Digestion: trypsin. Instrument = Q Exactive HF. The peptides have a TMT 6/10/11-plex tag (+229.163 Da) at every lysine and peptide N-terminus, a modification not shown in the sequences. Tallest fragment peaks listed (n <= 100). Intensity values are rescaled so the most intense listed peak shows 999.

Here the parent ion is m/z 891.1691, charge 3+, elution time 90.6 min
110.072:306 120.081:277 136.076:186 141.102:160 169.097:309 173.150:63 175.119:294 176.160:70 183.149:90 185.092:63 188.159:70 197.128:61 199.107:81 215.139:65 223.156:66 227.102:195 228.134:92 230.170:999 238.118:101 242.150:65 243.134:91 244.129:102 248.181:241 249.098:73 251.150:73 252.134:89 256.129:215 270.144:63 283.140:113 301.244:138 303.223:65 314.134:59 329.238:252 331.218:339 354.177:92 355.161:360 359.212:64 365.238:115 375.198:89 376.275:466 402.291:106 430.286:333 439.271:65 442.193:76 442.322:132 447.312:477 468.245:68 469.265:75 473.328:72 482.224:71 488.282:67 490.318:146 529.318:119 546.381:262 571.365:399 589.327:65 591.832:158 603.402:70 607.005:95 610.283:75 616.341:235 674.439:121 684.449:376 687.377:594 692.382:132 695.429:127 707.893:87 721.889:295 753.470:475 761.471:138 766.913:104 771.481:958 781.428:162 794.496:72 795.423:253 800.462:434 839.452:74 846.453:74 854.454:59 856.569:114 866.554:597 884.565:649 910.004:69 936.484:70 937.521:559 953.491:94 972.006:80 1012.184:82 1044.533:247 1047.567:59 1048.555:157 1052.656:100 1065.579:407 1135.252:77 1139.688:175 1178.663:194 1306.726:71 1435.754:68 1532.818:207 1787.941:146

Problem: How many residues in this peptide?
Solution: The peptide has 23 residues.

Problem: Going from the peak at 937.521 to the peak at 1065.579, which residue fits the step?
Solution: A residue mass of 128.059, that of glutamine (Q), matches the observed gap of 128.058.

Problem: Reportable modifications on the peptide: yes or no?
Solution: No reportable modification.

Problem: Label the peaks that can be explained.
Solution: {"H immonium": 110.072, "int. PA-CO": 141.102, "int. PA": 169.097, "y1": 175.119, "int. SP": 185.092, "int. PE-CO": 199.107, "int. LE-CO": 215.139, "int. HL-CO": 223.156, "int. PE": 227.102, "whole tag": 230.170, "int. PAS-H2O": 238.118, "int. QI": 242.150, "int. LE": 243.134, "int. HL": 251.150, "int. PAS": 256.129, "a1": 301.244, "int. SPE": 314.134, "b1": 329.238, "int. PEQ": 355.161, "y3": 375.198, "int. SPEQ": 442.193, "b2": 442.322, "int. PEQI": 468.245, "y9²⁺": 469.265, "int. PASPE": 482.224, "y4": 488.282, "b3": 571.365, "int. PASPEQ": 610.283, "y6": 616.341, "b4": 684.449, "y7": 687.377, "b5-H2O": 753.470, "y14²⁺": 766.913, "b5": 771.481, "y8": 800.462, "a6": 856.569, "b6-H2O": 866.554, "b6": 884.565, "y9": 937.521, "y10-H2O": 1047.567, "y10-NH3": 1048.555, "b8": 1052.656, "y10": 1065.579, "b9": 1139.688, "y11": 1178.663, "y12": 1306.726, "y13": 1435.754, "y14": 1532.818, "y17": 1787.941}

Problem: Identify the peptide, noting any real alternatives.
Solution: {"VLELSIPASPEQIQHLAGAIAER": "99%"}

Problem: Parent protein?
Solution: Laminin subunit beta 2 (LAMB2, F7BK38), residues 1578 to 1600.